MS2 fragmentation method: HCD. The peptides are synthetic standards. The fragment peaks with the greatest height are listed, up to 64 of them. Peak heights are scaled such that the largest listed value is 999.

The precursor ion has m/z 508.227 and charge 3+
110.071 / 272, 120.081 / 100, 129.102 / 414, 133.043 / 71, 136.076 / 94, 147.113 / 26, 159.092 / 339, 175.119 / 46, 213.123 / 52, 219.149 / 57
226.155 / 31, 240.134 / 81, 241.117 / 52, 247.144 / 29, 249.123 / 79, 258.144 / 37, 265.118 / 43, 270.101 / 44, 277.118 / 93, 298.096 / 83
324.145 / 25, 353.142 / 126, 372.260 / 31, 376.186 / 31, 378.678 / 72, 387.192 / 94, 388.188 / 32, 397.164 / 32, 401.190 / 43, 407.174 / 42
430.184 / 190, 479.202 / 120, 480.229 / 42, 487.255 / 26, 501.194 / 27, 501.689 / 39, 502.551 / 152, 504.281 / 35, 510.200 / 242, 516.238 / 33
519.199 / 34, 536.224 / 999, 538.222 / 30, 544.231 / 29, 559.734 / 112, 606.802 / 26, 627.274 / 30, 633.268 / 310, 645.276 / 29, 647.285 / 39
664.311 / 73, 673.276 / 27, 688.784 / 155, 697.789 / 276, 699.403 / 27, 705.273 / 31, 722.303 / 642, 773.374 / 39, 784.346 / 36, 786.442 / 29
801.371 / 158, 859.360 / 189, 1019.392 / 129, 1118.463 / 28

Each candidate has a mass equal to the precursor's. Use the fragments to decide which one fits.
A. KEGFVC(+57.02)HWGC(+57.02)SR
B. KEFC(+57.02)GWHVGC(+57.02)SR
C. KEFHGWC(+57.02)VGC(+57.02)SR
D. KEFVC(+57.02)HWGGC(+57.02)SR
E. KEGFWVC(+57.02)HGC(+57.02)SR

Option D.

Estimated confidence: firm
Peak assignments: y1 at 175.119 | y4 at 479.202 | y5 at 536.224 | y6 at 722.303 | y7 at 859.360 | y7²⁺ at 430.184 | y8 at 1019.392 | y8²⁺ at 510.200 | y9 at 1118.463 | y9²⁺ at 559.734 | y10²⁺ at 633.268 | y11²⁺ at 697.789 | b2 at 258.144 | b4 at 504.281 | b5 at 664.311 | b6 at 801.371 | b6²⁺ at 401.190 | y5-NH3 at 519.199 | y6-NH3 at 705.273 | y6-NH3²⁺ at 353.142 | y8-H2O²⁺ at 501.194 | y8-NH3²⁺ at 501.689 | y11-H2O²⁺ at 688.784 | b2-H2O at 240.134 | b2-NH3 at 241.117 | b3-NH3 at 388.188 | b4-NH3 at 487.255 | b5-NH3 at 647.285 | b5-NH3²⁺ at 324.145 | b6-NH3 at 784.346 | a6 at 773.374 | precursor-NH3³⁺ at 502.551 | internal FV-CO at 219.149 | internal FV at 247.144 | internal EF-CO at 249.123 | internal C(+57.02)H-CO at 270.101 | internal EF at 277.118 | internal C(+57.02)H at 298.096 | internal EFV at 376.186 | internal VC(+57.02)H at 397.164 | internal FVC(+57.02) at 407.174 | internal FVC(+57.02)H at 544.231 | imm. H at 110.071 | imm. F at 120.081 | imm. C(cam) at 133.043 | imm. W at 159.092